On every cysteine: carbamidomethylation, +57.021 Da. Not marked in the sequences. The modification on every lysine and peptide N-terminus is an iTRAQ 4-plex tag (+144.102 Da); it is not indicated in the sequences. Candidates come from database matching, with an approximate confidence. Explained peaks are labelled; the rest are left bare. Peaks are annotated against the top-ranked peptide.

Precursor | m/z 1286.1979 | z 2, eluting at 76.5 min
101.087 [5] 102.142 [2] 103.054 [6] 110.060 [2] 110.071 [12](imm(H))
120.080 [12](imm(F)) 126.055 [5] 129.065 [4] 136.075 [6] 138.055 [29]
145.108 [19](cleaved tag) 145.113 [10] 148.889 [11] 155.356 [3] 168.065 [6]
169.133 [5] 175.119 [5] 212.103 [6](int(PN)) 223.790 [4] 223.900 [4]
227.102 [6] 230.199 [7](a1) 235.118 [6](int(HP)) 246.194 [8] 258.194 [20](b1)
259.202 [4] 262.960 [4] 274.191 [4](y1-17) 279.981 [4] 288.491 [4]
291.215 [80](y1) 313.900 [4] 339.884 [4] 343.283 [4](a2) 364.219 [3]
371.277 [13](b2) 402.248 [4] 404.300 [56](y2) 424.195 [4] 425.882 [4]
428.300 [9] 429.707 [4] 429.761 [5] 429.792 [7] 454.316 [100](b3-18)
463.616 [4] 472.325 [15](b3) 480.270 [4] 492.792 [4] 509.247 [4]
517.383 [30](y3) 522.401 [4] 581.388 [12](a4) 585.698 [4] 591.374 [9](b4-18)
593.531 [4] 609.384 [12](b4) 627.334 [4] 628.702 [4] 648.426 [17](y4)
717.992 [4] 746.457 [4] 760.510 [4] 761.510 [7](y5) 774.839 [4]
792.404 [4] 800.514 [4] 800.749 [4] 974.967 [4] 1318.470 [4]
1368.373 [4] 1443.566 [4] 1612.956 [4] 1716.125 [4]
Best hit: IITHPNFNGNTLDNDIMLIK
Estimated probability: 90%
Other candidates: none close
PTMs: only the fixed ones | Elemental formula: C109[13C]6H187N29[15N]2O33S | Calculated monoisotopic mass: 2570.3770 Da | Share of listed intensity explained: 62% | Backbone bonds with an ion: 9 of 19 | Order taken from the database: P5-D15

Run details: Organism of origin: Homo sapiens. Conditions of this sample: material: brain vessel tissue; groups in itraq mix: control and three intracranial aneurysm subgroups (pooled). The protease used was trypsin. Tandem mass spectra were obtained on LTQ Orbitrap by means of HCD fragmentation.